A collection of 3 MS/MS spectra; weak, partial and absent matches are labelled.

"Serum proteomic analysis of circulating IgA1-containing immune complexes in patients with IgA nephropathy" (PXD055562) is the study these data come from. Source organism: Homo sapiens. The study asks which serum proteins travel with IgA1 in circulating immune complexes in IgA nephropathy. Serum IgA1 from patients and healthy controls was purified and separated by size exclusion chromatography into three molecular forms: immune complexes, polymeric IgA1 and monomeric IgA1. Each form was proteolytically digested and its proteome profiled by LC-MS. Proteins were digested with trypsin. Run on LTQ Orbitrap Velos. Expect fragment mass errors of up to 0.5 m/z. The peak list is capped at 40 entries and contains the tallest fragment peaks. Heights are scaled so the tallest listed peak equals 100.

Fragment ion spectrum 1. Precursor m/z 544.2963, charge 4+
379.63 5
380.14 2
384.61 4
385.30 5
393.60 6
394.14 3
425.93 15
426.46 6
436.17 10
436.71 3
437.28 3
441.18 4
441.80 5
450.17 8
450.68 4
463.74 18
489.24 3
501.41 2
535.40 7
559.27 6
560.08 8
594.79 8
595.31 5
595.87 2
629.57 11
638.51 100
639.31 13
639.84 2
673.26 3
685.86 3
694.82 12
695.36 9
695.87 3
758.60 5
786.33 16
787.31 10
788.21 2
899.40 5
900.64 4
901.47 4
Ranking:
  PEFVLSLLEKMQTQEILR: 0.45
Fragment matches: y10^2 = 638.51; y10^3 = 425.93; y11^2 = 694.82; y11^3 = 463.74; b6 = 673.26; b8 = 899.40; y10-H2O^2 = 629.57

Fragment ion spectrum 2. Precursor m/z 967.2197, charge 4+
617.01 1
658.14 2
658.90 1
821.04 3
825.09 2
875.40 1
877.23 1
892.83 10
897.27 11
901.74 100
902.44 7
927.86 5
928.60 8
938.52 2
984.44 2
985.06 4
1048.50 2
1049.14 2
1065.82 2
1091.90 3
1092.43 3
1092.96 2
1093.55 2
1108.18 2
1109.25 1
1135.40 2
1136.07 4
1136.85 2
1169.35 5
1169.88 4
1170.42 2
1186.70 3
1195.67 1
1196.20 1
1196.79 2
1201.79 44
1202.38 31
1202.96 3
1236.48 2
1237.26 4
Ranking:
  NFPPSQDASGDLYTTSSQLTLPATQCLAGKSVTCHVK: 0.80
Fragment matches: y8 = 901.74; y18^2 = 928.60; y35^3 = 1202.38; b10-NH3 = 984.44

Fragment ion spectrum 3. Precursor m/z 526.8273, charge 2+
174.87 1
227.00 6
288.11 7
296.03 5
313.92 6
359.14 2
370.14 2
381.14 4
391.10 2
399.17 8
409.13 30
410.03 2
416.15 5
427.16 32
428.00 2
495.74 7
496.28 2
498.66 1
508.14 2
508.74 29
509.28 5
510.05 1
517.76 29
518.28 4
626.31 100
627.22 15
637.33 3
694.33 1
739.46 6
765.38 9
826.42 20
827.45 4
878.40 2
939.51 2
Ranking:
  EVPPTIKLR: 0.20
  EVPTPIKLR: 0.10
These differ by one swap of neighbours.
Fragment matches (top candidate): y2 = 288.11; y3 = 416.15; b6 = 637.33; b7 = 765.38; b8 = 878.40; y3-NH3 = 399.17; parent-H2O^2 = 517.76